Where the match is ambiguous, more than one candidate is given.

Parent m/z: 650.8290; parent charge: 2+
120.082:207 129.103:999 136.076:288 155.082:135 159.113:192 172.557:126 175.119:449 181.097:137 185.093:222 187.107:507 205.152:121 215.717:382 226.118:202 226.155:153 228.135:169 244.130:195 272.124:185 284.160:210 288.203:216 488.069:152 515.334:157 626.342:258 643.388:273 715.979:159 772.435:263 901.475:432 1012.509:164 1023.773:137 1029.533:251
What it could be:
* GDVQEEQNLIR [near certain]
Modifications: none | Calculated monoisotopic mass: 1299.6419 Da | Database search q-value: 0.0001 | Observed mass: 1299.643 Da | Residues the ladder does not order: G1-V3, N8-L9
Fragment matches: 175.119 -> y1, 901.475 -> y7, 643.388 -> y5, 772.435 -> y6, 1029.533 -> y8, 288.203 -> y2, 244.130 -> a3, 272.124 -> b3, 1012.509 -> y8-NH3, 515.334 -> y4

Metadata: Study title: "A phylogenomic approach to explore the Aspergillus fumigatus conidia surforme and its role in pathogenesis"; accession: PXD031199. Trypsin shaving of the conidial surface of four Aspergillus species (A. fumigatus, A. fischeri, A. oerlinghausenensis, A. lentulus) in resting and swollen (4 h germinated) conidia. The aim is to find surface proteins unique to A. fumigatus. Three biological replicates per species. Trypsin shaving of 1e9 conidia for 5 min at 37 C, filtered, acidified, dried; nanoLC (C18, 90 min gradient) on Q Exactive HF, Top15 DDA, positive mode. Conditions of this sample: material: conidial surface peptides (trypsin shaving); medium: potato dextrose agar. The peptides result from digestion with trypsin. Data acquired on Q Exactive HF.